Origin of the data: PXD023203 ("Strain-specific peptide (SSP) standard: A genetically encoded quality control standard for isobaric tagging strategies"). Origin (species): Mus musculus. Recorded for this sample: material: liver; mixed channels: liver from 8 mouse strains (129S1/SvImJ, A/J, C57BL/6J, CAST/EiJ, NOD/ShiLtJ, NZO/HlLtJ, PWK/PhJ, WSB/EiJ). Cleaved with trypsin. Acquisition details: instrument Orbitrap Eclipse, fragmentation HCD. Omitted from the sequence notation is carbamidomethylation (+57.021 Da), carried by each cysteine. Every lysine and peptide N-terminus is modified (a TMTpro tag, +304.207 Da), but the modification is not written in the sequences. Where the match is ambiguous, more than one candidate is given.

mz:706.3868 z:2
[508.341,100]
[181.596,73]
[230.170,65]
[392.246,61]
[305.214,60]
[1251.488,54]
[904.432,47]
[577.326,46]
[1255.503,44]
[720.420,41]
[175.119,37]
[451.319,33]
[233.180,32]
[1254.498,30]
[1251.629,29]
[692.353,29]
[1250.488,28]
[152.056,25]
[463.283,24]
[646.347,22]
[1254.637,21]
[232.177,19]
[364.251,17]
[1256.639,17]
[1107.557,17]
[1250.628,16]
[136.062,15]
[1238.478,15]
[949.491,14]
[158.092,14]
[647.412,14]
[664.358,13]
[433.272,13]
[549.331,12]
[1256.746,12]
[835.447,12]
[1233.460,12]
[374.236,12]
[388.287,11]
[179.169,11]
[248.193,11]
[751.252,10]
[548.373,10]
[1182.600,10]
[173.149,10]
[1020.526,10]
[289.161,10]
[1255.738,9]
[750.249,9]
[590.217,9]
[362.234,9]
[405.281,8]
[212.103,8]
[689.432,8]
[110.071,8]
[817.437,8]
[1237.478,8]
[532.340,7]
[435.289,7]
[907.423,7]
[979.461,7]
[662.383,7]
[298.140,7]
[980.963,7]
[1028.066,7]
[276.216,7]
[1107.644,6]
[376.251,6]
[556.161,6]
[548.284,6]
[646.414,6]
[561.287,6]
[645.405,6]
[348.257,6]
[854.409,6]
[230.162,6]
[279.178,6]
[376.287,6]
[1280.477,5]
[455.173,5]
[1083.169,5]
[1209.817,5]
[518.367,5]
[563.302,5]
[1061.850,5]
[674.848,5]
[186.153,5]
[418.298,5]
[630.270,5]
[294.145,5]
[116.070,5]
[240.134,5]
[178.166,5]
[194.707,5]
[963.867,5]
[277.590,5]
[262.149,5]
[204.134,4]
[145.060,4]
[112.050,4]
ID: SANS(+27.99)PDGK
Confidence in the match: 90%
PTMs: formylation on S4
Precursor mass error: -0.7 ppm
Share of listed intensity explained: 34%
Bond coverage: 6 of 7
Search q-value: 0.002
Organism: Mus musculus
Observed mass: 1410.759 Da
Peak assignments:
451.319: y1
508.341: y2
720.420: y4
835.447: y5
949.491: y6
1020.526: y7
392.246: b1
463.283: b2
577.326: b3
692.353: b4
904.432: b6
817.437: y5-18
364.251: a1
435.289: a2
549.331: a3
664.358: a4
305.214: whole tag